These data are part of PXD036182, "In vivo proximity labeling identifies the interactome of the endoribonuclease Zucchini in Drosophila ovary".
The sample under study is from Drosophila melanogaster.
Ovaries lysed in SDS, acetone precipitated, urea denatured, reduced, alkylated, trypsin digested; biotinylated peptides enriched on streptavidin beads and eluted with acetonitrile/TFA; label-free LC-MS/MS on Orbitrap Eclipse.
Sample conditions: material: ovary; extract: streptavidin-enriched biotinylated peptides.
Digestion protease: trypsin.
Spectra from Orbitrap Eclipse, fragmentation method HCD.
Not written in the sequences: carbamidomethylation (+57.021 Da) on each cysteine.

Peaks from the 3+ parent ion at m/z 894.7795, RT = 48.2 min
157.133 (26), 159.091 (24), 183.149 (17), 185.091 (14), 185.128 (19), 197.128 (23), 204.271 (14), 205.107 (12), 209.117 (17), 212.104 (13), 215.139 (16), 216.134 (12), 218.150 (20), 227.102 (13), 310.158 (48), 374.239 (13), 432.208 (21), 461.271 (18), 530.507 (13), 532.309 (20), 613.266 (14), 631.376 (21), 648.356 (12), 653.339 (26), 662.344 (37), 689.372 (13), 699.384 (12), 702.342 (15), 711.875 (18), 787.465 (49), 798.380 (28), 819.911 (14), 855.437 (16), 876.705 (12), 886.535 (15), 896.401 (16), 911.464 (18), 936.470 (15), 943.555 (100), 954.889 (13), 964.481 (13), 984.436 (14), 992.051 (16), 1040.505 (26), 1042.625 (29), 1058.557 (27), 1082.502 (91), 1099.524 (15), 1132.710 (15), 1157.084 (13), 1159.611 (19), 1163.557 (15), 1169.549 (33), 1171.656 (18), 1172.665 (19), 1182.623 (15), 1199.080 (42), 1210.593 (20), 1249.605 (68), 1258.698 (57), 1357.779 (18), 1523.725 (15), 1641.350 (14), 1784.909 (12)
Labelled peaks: [(798.380, "y6"), (911.464, "y7"), (1040.505, "y8"), (1169.549, "y9"), (1523.725, "y10"), (1163.557, "y17 2+"), (1199.080, "y18 2+"), (1249.605, "y19 2+"), (185.128, "b2"), (699.384, "b7"), (1058.557, "b10"), (1159.611, "b11"), (157.133, "a2"), (613.266, "int. K(+226.08)EE")]
Call: AITAADRPYVTK(+226.08)EELYCNLTK, probability 90%
Matched intensity: 25%; Backbone bonds with an ion: 10 of 20; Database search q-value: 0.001; From protein: Spectrin alpha chain (alpha-Spec, P13395); Precursor neutral mass: 2681.317 Da; Order not fixed by the main ion series: A1-I2, A5-R7, P8-V10, Y16-K21